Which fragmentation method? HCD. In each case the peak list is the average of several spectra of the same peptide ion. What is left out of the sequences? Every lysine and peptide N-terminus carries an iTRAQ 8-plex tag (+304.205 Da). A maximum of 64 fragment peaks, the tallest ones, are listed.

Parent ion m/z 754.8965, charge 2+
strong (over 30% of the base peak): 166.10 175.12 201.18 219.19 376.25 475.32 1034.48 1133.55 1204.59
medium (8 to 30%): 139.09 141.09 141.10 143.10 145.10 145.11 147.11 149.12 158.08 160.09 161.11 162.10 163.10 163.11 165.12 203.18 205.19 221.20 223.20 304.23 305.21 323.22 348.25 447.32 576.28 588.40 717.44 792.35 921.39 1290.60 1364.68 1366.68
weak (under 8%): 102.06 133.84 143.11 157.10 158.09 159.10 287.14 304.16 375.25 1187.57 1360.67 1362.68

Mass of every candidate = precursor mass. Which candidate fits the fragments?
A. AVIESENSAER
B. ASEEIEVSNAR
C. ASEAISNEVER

Candidate A, AVIESENSAER. Matched b and y ions by option: 11 for A, 3 for B and 4 for C.

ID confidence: 99%
Peak identities: 175.12: y1, 304.16: y2, 576.28: y5, 792.35: y7, 921.39: y8, 1034.48: y9, 1133.55: y10, 376.25: b1, 475.32: b2, 588.40: b3, 717.44: b4, 158.09: y1-NH3, 287.14: y2-NH3, 348.25: a1, 447.32: a2, 102.06: Imm-E, 305.21: whole tag